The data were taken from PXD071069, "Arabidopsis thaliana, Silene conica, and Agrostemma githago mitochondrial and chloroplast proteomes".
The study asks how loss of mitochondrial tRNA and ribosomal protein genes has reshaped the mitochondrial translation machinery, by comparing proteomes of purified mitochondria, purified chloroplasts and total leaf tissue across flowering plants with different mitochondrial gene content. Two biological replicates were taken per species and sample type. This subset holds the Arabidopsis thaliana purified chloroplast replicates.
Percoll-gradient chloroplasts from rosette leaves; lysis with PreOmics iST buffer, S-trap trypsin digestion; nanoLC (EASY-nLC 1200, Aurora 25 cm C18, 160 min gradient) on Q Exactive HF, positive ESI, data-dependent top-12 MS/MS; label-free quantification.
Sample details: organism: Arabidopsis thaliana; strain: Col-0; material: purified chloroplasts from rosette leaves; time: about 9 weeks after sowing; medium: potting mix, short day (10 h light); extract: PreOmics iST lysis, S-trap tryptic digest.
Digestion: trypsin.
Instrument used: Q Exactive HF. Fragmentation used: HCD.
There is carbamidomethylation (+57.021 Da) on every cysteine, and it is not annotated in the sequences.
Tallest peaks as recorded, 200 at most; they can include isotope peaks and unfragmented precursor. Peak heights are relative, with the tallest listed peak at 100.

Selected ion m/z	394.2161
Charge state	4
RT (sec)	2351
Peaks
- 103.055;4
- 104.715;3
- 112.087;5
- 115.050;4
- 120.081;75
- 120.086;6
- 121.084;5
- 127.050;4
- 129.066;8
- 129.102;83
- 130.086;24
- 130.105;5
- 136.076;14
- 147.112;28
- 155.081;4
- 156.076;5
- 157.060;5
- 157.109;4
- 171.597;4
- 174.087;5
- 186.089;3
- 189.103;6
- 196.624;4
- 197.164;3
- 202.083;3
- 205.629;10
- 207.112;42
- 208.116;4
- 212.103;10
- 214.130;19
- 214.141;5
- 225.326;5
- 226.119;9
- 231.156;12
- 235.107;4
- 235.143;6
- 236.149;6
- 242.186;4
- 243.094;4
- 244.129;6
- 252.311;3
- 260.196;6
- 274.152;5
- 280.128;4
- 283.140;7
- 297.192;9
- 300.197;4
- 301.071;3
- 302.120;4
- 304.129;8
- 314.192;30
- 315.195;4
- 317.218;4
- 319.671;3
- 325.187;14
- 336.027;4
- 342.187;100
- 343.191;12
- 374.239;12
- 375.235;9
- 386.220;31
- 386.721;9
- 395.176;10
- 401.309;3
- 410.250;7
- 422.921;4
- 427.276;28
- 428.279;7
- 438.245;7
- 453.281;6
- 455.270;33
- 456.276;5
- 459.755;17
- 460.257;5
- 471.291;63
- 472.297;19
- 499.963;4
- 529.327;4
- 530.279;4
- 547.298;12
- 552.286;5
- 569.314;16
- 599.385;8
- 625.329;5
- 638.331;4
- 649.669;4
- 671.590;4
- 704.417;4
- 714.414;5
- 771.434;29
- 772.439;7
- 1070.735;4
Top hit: RGQINSFGDKPGGLK
Chance of being right: 99%
PTMs: none
Formula: C68H112N22O21
Error: -1.2 ppm
Intensity explained: 77%
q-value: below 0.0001
Measured neutral mass: 1572.835 Da
Order not shown by the fragments: R1-G2
Peak labels: 342.187: b3, 129.102: y1-H2O, 120.081: immonium F, 471.291: y5, 207.112: int SF-CO, 455.270: b4, 386.220: y8++, 314.192: a3, 771.434: y8, 147.112: y1, 427.276: a4, 130.086: y1-NH3, 472.297: y5 13C, 214.130: b2, 459.755: y9++, 569.314: b5, 325.187: int PGGL, 374.239: y4, 343.191: b3 13C, 212.103: int PGG, 386.721: y8++ 13C, 599.385: y6, 772.439: y8 13C, 438.245: b4-NH3, 428.279: a4 13C, 236.149: y5++, 260.196: y2, 244.129: int DK, 456.276: b4 13C, 714.414: y7, 130.105: y1-H2O 13C, 121.084: immonium F 13C, 552.286: b10++, 460.257: y9++ 13C, 174.087: int NS-CO, 112.087: immonium R-NH3, 208.116: int SF-CO 13C, 155.081: int PG, 638.331: b6-H2O, 300.197: y6++, 171.597: b3++, 115.050: int GG, 235.107: int SF, 317.218: y3, 242.186: y2-H2O, 315.195: a3 13C, 319.671: b6-H2O++, 202.083: int NS